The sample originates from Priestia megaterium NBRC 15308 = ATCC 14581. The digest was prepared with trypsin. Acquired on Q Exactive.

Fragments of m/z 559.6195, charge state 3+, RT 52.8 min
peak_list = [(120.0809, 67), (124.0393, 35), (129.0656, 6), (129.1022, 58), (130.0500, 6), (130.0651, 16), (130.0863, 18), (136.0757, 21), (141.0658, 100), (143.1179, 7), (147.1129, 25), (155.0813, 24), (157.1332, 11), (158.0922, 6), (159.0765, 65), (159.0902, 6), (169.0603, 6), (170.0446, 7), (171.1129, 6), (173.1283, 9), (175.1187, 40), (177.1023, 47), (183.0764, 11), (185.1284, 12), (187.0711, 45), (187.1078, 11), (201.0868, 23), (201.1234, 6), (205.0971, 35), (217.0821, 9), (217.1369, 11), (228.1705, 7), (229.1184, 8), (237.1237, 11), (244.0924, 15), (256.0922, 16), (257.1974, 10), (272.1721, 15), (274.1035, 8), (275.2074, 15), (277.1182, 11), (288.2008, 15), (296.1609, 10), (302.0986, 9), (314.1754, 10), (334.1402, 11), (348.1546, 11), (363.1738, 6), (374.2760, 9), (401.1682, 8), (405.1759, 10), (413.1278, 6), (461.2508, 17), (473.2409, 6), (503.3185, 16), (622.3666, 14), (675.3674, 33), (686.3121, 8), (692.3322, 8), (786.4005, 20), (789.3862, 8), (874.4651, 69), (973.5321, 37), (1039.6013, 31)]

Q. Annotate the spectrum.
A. {"y1 +K": 147.11, "y2 +K": 275.21, "y3 +V": 374.28, "y4 +E": 503.32, "y6 +GD": 675.37, "y8 +AQ": 874.47, "y9 +V": 973.53, "b2 +GE": 187.07, "b3 +G": 244.09, "y1-H2O": 129.10, "y1-NH3": 130.09, "y2-H2O": 257.20, "y7-NH3": 786.40, "b2-H2O": 169.06, "b7-H2O": 686.31, "a2": 159.08, "internal-GDE": 302.10, "internal-EGF": 334.14, "internal-FEA": 348.15, "internal-GDEV": 401.17, "internal-GFEA": 405.18, "immonium F": 120.08}

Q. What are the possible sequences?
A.
1) GEGFEALVAQGDEVKK, 99%

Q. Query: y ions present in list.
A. y1, y2, y3, y4, y6, y8 and y9.

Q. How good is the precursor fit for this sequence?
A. From the calculated m/z, 559.6212, an error of -3.0 ppm follows.